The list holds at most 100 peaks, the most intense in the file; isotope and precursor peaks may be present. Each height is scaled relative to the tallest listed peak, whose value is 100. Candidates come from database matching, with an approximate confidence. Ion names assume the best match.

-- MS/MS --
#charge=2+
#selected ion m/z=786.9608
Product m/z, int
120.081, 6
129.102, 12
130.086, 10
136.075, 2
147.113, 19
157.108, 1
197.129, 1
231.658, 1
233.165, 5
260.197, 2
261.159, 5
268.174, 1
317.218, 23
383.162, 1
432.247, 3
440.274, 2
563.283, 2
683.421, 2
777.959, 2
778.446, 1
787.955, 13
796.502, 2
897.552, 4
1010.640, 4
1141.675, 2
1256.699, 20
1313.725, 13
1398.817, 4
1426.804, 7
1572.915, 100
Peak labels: y1 (147.113); y2 (260.197); y3 (317.218); y4 (432.247); y5 (563.283); b6 (683.421); b7 (796.502); b8 (897.552); b9 (1010.640); b10 (1141.675); b11 (1256.699); b12 (1313.725); b13 (1426.804); y1-H2O (129.102); y1-NH3 (130.086); y13-H2O (1398.817); b8-H2O(2+) (440.274); precursor-H2O(2+) (777.959); precursor-NH3(2+) (778.446); precursor (1572.915)
Assignment: RVVSQLLTLMDGIK
Confidence: confident, 99%
Modifications: none; Mass error: +0.1 ppm; Matched intensity: 87%; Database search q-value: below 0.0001; Source protein: AAA family ATPase, CDC48 subfamily (cdc48-5, A0A060HSK4); Protein positions: 305-318; Taxon: Nitrososphaera viennensis; Neutral mass: 1571.907 Da; Order taken from the database: R1-L6

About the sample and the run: Organism(s): Nitrososphaera viennensis EN76. Sample conditions: strain: EN76; material: cells; treatment: copper limitation (TETA chelator); time: 13 days; extract: TRIzol protein extract. enzyme=trypsin. The spectra were recorded on Q Exactive Plus. Fragments with a clear isotope pattern were recalculated as singly charged ions.